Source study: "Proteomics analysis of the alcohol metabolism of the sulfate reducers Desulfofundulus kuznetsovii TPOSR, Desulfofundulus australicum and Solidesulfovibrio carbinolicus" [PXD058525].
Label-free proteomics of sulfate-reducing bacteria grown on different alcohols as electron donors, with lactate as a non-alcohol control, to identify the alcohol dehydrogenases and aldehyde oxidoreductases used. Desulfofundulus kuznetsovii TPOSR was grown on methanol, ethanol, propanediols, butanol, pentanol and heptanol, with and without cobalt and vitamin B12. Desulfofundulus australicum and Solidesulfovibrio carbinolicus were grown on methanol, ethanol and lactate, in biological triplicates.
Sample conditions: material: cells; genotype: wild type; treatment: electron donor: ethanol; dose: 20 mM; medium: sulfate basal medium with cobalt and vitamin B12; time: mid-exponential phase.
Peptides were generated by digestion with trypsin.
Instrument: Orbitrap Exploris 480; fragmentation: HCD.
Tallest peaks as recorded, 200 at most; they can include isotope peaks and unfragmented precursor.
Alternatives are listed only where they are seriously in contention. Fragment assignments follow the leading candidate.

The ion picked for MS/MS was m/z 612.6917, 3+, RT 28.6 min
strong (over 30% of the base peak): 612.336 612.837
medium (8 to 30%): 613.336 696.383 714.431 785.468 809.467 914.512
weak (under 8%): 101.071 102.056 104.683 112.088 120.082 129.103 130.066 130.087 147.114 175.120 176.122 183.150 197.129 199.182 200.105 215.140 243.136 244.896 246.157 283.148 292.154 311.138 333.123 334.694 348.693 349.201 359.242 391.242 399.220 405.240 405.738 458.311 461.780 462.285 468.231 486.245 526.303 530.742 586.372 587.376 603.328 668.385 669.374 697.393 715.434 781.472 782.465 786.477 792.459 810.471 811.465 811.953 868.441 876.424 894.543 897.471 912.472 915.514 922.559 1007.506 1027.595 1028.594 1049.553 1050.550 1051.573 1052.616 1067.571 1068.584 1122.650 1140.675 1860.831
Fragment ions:
175.120  y_1
246.157  y_2
359.242  y_3
458.311  y_4
586.372  y_5
714.431  y_6
785.468  y_7
914.512  y_8
1027.595  y_9
1140.675  y_10
486.245  b_4
292.154  b_5^2
696.383  b_6
348.693  b_6^2
809.467  b_7
405.240  b_7^2
922.559  b_8
461.780  b_8^2
526.303  b_9^2
349.201  y_6-NH3^2
468.231  b_4-H2O
283.148  b_5-H2O^2
668.385  a_6
781.472  a_7
200.105  AQ internal
215.140  LE-CO internal
243.136  LE internal
101.071  imm. Q
102.056  imm. E
112.088  imm. R-NH3
176.122  y_1 M+1
405.738  b_7^2 M+1
462.285  b_8^2 M+1
587.376  y_5 M+1
715.434  y_6 M+1
786.477  y_7 M+1
810.471  b_7 M+1
915.514  y_8 M+1
1028.594  y_9 M+1
Best match: NRQSPIILEAQQVIAR
Conf.: high
Other possibilities: none found
Molecular formula: C79H138N26O24; Monoisotopic mass: 1835.0377 Da; Precursor mass error: +8.5 ppm; Intensity explained: 41%; Bond coverage: 12 of 15; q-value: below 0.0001; Protein: Small ribosomal subunit protein uS4 (rpsD, A0A4P6HSP9); Residues: 151-166